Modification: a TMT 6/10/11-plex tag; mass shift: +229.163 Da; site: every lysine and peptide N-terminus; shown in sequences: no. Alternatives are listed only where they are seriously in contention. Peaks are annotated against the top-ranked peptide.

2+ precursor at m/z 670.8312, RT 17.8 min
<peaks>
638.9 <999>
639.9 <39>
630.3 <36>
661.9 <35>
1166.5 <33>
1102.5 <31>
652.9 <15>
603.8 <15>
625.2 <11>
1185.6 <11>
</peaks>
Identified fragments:
630.3,y5+
661.9,parent-H2O++
1166.5,b8+
Peptide candidates: {"M[Dioxidation]NGM[Oxidation]LLNDR": "40%"}
Observed mass: 1339.648 Da

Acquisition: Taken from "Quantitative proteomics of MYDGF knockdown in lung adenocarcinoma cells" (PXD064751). Taxonomy: Homo sapiens. Protein cleavage by trypsin. Spectra from Orbitrap Fusion Lumos, fragmentation method CID. Fragment m/z values are accurate only to about 0.5.